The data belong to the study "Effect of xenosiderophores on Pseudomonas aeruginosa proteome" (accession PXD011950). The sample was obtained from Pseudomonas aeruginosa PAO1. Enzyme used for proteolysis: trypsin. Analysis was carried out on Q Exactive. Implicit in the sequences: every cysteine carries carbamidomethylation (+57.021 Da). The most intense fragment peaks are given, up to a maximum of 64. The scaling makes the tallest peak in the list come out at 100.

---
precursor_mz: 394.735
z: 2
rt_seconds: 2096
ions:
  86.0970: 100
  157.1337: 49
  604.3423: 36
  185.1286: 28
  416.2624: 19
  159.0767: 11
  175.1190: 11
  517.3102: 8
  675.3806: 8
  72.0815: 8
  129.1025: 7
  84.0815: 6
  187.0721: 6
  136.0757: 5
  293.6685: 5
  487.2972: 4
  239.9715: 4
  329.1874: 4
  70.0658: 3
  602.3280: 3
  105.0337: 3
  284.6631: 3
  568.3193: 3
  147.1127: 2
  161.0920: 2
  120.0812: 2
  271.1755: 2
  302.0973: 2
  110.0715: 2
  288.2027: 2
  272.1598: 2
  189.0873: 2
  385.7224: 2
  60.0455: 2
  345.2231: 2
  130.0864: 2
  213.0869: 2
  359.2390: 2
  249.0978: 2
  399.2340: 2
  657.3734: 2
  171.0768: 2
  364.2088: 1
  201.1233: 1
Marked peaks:
y1+ +R: 175.12
y2+ +I: 288.20
y3+ +A: 359.24
y4+ +G: 416.26
y5+ +T: 517.31
y6+ +S: 604.34
y7+ +A: 675.38
b2+ +LA: 185.13
b3+ +S: 272.16
y2-NH3+: 271.18
y4-NH3+: 399.23
y6-H2O++: 293.67
y7-H2O+: 657.37
y7-H2O++: 329.19
a2+: 157.13
AS internal: 159.08
ST-CO internal: 161.09
ST-H2O internal: 171.08
ST internal: 189.09
S immonium: 60.05
L/I immonium: 86.10
Candidate sequences:
* LASTGAIR [confident, 99%]
Mods: none
Formula: C33H61N11O11
Calculated mass: 787.4552 Da
Intensity explained: 80%
Bonds covered: 7 of 7
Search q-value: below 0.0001
Organism: Pseudomonas aeruginosa